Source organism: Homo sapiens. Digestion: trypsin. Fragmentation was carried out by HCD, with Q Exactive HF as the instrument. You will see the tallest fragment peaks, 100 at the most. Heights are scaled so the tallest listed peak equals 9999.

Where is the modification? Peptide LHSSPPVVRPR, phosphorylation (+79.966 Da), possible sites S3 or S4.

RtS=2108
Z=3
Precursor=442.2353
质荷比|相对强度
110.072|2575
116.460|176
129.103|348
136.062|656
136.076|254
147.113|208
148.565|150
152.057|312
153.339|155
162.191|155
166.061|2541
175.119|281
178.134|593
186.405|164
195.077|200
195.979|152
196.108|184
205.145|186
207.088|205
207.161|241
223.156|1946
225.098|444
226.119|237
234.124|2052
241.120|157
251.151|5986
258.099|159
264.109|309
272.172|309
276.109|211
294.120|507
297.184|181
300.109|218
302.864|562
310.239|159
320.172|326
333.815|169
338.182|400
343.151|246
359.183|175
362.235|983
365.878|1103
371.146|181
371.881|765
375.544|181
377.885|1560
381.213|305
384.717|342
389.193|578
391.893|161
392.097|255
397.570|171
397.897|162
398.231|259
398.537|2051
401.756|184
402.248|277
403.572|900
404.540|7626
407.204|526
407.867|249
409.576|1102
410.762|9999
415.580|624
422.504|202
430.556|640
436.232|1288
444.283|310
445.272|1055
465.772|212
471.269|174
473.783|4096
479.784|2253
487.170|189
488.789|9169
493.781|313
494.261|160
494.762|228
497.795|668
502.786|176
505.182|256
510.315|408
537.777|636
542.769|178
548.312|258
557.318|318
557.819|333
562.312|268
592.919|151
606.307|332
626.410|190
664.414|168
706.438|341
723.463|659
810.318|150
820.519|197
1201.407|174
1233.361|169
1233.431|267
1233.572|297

S4 carries the modification: LHSS[Phospho]PPVVRPR. The ions b3 at 338.182 and y8 2+ at 494.261 fit S4 and not S3.

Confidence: firm
Fragment ions: 175.119 -> y1, 272.172 -> y2, 626.410 -> y5, 723.463 -> y6, 362.235 -> y6 2+, 820.519 -> y7, 410.762 -> y7 2+, 494.261 -> y8 2+, 537.777 -> y9 2+, 606.307 -> y10 2+, 404.540 -> y10 3+, 251.151 -> b2, 338.182 -> b3, 505.182 -> b4, 510.315 -> y4-NH3, 706.438 -> y6-NH3, 402.248 -> y7-NH3 2+, 445.272 -> y8-H3PO4 2+, 488.789 -> y9-H3PO4 2+, 557.318 -> y10-H3PO4 2+, 320.172 -> b3-H2O, 407.204 -> b4-H3PO4, 487.170 -> b4-H2O, 223.156 -> a2, 409.576 -> p-H3PO4 3+, 436.232 -> p-H2O 3+, 207.088 -> int(HS-H2O), 225.098 -> int(HS), 392.097 -> int(HSS[Phospho]), 110.072 -> immonium H, 557.819 -> y10-H3PO4 2+ iso1